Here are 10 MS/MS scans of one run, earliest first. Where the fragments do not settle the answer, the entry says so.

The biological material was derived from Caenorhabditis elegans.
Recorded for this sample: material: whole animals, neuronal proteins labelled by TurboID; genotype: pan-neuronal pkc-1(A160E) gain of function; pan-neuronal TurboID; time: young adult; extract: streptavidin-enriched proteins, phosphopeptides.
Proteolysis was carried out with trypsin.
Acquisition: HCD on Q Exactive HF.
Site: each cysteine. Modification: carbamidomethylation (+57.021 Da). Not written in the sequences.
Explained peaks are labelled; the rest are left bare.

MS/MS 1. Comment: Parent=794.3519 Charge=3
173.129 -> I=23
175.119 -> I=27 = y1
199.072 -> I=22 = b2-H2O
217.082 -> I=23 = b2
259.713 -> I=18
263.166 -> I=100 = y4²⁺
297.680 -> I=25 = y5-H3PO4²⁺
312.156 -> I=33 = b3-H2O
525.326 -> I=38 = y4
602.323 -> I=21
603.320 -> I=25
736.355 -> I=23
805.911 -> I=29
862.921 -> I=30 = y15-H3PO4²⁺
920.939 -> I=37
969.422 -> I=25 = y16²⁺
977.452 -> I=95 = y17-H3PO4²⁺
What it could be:
- ESINDDESNSENNKLS(ph)PPRR, probability 0.85
Calculated mass: 2380.0292 Da | Protein: Transcription factor nsy-7 (nsy-7, H2KYW5) | Residues: 63-82 | Organism: Caenorhabditis elegans | Observed mass: 2380.034 Da

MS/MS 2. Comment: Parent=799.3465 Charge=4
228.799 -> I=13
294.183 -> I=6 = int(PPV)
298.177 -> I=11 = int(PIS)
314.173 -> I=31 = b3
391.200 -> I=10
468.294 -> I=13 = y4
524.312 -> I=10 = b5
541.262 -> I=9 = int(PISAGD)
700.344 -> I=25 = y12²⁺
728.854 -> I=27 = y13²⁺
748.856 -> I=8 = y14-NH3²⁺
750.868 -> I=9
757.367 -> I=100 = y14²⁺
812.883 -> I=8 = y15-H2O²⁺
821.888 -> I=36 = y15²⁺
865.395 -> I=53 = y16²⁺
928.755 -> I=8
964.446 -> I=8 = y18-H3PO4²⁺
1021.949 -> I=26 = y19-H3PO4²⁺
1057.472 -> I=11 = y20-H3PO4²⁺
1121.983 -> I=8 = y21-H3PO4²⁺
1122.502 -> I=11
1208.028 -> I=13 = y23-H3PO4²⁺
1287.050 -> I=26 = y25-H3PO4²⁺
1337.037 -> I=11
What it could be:
- LAEPISAGDEADS(ph)ESEGGGGEEHHERPPVR, probability 0.75
- LAEPISAGDEADSES(ph)EGGGGEEHHERPPVR, probability 0.15
Positional isomers that this scan does not fully resolve.
Protein: Golgi-specific brefeldin A-resistance guanine nucleotide exchange factor 1 homolog (gbf-1, G5EGS5) | Residues: 295-324 | Organism: Caenorhabditis elegans | Observed mass: 3193.357 Da

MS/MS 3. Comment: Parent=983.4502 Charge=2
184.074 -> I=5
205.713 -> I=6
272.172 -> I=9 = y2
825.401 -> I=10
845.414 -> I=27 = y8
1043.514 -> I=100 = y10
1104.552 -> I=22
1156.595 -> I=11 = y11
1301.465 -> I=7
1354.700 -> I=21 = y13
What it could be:
- STQQS(ph)PTLPTPSSSTNPR, probability 0.65
- S(ph)TQQSPTLPTPSSSTNPR, probability 0.20
- ST(ph)QQSPTLPTPSSSTNPR, probability 0.10
Positional isomers that this scan does not fully resolve.
Protein: Protein lin-7 homolog (lin-7, A5PEX5) | Residues: 191-208 | Organism: Caenorhabditis elegans | Observed mass: 1964.886 Da

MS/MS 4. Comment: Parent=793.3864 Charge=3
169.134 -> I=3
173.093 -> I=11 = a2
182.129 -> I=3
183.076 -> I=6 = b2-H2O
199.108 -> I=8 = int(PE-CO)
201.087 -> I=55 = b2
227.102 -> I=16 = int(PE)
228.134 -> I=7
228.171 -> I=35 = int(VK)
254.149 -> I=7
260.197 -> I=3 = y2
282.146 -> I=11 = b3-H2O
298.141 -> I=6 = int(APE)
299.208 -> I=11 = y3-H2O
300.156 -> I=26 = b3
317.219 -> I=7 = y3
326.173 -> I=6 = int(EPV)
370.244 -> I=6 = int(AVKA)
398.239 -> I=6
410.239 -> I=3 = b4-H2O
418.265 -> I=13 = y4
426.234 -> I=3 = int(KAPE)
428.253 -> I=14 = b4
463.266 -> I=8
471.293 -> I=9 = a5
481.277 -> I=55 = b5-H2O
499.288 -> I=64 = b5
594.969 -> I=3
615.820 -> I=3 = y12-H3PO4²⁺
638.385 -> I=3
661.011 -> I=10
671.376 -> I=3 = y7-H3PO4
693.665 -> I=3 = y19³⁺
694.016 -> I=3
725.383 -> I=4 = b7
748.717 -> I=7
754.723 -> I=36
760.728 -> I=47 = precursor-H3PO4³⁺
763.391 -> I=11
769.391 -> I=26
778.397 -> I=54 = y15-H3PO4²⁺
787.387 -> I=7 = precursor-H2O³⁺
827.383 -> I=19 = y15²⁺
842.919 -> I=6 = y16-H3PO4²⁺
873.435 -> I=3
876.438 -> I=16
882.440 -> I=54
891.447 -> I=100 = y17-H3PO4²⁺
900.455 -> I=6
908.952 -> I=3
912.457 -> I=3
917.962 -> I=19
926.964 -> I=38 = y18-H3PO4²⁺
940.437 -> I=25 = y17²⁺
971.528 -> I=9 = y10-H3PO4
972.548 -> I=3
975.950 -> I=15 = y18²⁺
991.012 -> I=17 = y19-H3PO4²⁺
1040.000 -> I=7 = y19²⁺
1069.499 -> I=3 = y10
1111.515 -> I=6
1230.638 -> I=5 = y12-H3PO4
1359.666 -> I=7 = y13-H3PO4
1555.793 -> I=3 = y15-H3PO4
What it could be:
- EAVKAPEPVECVGSRPSS(ph)TGLK, probability 0.40
- EAVKAPEPVECVGSRPS(ph)STGLK, probability 0.35
- EAVKAPEPVECVGS(ph)RPSSTGLK, probability 0.25
Positional isomers that this scan does not fully resolve.
Protein: Translational repressor ifet-1 (ifet-1, Q20898) | Residues: 236-257 | Organism: Caenorhabditis elegans | Observed mass: 2377.137 Da

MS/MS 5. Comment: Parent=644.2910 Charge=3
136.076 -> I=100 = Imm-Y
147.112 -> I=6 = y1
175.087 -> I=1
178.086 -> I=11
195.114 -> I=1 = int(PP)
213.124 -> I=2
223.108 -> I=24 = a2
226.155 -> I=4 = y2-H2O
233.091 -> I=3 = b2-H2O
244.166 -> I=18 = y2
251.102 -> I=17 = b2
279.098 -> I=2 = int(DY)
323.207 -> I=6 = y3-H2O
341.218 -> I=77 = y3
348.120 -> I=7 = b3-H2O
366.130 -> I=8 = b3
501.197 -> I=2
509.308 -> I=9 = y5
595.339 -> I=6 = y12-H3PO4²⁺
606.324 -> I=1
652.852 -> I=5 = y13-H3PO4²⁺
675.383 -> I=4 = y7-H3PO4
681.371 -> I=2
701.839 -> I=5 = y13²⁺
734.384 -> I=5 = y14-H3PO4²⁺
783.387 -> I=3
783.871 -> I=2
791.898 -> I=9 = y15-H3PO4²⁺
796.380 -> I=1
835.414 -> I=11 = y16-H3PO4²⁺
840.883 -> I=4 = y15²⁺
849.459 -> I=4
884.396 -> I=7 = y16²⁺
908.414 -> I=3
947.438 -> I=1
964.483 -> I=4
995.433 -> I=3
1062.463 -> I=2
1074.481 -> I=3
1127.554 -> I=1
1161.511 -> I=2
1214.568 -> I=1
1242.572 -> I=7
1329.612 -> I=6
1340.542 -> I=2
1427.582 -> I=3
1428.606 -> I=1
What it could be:
- YSDYDGTSRLPS(ph)PAPPK, probability 0.90
- YSDYDGTS(ph)RLPSPAPPK, probability 0.05
Positional isomers that this scan does not fully resolve.
Calculated mass: 1929.8510 Da | Protein: Intermediate Filament Organize (ifo-1, Q20330) | Residues: 398-414 | Organism: Caenorhabditis elegans | Observed mass: 1929.851 Da

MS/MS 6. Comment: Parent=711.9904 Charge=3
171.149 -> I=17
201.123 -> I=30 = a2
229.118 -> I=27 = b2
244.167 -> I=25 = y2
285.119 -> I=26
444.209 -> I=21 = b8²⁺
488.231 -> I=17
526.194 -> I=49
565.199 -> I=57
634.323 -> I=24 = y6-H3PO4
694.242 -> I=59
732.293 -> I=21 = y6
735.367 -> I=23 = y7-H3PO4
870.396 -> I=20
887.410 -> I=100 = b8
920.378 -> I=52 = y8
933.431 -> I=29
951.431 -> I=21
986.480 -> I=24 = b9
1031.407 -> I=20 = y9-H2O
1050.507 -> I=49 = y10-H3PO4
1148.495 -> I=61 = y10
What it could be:
- VEKTDENAVVESTSSFS(ph)PK, probability 0.70
- VEKTDENAVVESTSS(ph)FSPK, probability 0.10
- VEKTDENAVVESTS(ph)SFSPK, probability 0.10
Positional isomers that this scan does not fully resolve.
Protein: C2H2-type domain-containing protein (pqn-21, H2KZ82) | Residues: 110-128 | Organism: Caenorhabditis elegans | Observed mass: 2132.949 Da

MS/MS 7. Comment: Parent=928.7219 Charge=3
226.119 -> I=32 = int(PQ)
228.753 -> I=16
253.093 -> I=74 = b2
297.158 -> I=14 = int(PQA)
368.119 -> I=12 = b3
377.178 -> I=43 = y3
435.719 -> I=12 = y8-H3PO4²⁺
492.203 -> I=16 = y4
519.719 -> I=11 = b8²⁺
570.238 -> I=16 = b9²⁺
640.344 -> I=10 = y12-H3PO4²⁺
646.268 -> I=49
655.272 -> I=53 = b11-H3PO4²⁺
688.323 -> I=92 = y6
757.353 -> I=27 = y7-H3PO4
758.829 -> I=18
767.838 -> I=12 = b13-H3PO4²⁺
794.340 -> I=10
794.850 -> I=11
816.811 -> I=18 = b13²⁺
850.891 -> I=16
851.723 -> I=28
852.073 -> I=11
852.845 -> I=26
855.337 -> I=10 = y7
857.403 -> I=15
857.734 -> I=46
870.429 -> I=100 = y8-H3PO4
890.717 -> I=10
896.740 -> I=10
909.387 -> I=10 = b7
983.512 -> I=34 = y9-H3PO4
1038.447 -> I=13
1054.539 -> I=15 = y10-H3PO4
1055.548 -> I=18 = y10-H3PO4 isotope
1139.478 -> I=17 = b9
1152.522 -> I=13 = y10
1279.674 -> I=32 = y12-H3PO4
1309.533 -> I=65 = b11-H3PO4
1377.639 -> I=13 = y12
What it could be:
- DHDQERQETST(ph)PQAILS(ph)PVDSDR, probability 0.80
- DHDQERQETS(ph)TPQAILS(ph)PVDSDR, probability 0.15
Positional isomers that this scan does not fully resolve.
Protein: AO13 ankyrin (unc-44, Q17343) | Residues: 6336-6358 | Organism: Caenorhabditis elegans | Observed mass: 2783.144 Da

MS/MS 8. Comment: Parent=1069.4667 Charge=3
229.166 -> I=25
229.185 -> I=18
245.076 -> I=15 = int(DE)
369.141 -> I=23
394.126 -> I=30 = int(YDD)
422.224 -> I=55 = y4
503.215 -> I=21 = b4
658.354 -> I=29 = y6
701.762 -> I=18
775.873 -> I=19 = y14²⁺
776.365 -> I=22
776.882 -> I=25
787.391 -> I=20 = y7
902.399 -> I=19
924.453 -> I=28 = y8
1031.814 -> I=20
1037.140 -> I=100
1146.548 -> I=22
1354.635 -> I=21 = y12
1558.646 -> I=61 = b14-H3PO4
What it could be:
- (pyro)-QLYDDEASEIRGES(ph)PVATEEHEHVSSTK, probability 0.75
- (pyro)-QLYDDEAS(ph)EIRGESPVATEEHEHVSSTK, probability 0.15
Positional isomers that this scan does not fully resolve.
Protein: AO13 ankyrin (unc-44, Q17343) | Residues: 3626-3653 | Organism: Caenorhabditis elegans | Observed mass: 3205.378 Da

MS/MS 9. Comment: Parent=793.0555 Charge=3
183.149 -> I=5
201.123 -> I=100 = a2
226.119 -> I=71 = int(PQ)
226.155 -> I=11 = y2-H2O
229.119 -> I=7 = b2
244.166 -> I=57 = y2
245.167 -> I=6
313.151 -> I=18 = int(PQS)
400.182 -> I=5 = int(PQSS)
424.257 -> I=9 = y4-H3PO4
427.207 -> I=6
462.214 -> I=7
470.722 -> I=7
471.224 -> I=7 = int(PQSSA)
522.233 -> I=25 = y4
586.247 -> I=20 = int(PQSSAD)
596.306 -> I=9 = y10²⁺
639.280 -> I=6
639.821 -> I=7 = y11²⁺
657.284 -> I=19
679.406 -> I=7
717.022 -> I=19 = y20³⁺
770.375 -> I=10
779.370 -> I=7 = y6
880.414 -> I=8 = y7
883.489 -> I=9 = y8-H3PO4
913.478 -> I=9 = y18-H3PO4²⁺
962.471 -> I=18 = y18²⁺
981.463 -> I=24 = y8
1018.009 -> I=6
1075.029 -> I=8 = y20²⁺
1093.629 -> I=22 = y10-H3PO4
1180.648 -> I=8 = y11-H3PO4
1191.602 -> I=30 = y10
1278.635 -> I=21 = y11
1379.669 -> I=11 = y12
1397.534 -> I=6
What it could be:
- DIPQSSADALTSPITTKEPT(ph)PK, probability 0.90
Calculated mass: 2376.1462 Da | Protein: JNK-interacting protein (unc-16, P34609) | Residues: 275-296 | Organism: Caenorhabditis elegans | Observed mass: 2376.145 Da

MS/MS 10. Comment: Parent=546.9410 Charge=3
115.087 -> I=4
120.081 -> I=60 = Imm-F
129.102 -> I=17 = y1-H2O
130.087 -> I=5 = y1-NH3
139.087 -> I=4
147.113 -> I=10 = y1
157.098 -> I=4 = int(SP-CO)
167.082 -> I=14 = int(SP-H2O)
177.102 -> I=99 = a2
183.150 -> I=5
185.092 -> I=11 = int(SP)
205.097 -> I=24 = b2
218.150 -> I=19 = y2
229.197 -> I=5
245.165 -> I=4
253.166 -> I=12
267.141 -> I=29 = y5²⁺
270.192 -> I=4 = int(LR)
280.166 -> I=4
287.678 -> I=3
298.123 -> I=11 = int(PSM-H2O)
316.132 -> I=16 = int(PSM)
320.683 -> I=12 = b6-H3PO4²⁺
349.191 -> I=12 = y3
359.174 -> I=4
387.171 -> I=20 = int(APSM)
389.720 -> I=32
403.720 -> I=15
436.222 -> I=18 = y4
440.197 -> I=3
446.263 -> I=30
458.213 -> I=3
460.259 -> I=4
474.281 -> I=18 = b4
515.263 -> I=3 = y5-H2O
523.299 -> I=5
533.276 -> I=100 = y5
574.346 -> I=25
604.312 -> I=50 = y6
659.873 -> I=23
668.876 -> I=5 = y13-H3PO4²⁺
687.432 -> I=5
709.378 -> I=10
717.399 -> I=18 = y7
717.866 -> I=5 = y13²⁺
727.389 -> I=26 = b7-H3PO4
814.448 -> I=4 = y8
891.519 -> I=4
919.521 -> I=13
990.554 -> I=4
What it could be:
- GFLRPS(ph)SPLAPSMAK, probability 0.55
- GFLRPSS(ph)PLAPSMAK, probability 0.45
Positional isomers that this scan does not fully resolve.
Protein: RAVE complex protein Rav1 C-terminal domain-containing protein (rbc-1, A0A4V0IKJ4) | Residues: 884-898 | Organism: Caenorhabditis elegans | Observed mass: 1637.801 Da